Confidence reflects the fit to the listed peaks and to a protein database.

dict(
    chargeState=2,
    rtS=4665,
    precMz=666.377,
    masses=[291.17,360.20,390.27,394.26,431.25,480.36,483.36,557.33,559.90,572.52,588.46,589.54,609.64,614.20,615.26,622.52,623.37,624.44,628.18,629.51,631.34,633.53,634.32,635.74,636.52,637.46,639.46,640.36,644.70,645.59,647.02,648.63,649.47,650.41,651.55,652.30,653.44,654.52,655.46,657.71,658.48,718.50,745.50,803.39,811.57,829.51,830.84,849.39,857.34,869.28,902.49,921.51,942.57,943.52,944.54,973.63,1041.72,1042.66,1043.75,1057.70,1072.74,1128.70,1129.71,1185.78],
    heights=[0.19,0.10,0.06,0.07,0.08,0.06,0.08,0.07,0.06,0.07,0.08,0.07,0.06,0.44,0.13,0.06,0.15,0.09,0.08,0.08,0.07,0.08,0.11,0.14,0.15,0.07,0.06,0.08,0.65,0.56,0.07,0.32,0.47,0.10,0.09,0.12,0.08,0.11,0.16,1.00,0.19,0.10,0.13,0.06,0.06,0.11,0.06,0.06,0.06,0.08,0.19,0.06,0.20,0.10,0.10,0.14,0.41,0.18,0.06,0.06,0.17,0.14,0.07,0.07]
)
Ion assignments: none made
Call: unassigned
Measured neutral mass: 1330.739 Da

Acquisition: The biological material was derived from Bacillus subtilis subsp. subtilis str. 168. Recorded for this sample: strain: 168 trp+; material: cells; extract: Lys-C digest; method: LTQ Orbitrap Elite, CID. For these spectra the fragmentation method was CID. The fragment scans are low resolution (about ±0.5 m/z).